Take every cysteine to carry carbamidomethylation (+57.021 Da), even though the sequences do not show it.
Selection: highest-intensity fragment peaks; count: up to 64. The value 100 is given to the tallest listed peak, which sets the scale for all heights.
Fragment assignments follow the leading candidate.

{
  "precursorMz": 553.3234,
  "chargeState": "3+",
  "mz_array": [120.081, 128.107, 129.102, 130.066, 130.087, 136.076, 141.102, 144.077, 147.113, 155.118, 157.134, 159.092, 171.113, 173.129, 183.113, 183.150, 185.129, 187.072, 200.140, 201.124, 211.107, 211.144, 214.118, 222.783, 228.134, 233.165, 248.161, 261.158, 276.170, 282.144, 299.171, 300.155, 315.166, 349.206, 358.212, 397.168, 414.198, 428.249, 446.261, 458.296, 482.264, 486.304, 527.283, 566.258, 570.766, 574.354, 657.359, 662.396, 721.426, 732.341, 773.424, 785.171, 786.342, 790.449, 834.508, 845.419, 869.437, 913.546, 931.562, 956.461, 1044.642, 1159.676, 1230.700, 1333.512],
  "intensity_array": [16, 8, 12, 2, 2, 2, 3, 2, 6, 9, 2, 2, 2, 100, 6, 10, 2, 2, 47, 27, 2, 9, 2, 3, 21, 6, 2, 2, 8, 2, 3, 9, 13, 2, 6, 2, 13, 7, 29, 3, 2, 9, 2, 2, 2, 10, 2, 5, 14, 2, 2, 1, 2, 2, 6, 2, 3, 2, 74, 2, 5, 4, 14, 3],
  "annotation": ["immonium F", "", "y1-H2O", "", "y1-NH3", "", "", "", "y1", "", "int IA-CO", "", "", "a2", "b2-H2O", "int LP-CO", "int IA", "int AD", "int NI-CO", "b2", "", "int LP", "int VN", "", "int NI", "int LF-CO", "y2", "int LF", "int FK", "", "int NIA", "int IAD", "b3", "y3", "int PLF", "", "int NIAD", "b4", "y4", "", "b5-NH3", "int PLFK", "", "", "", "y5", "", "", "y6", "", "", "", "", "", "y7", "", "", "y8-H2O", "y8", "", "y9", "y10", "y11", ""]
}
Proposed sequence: TVNIADLPLFKPTTK (99%)
Modifications: none
Calculated mass: 1656.9451 Da
Explained intensity: 87%
Backbone bonds with an ion: 13 of 14
Protein match: Eukaryotic translation initiation factor 3 subunit J (HCR1, A0A2J8DPJ3)
Residues: 157-171
Neutral mass: 1656.948 Da
Order taken from the database: T1-V2

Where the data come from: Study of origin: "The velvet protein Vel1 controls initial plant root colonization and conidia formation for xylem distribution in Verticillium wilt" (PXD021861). Origin (species): Verticillium dahliae JR2. Conditions of this sample: strain: JR2; material: mycelium; medium: potato dextrose medium; time: 72 h growth; extract: GFP-Trap affinity pull-down. The digest was prepared with trypsin. Data acquired on Q Exactive HF. These are deconvoluted peaks, so an ion of higher charge, the precursor included, can appear at its 1+ m/z.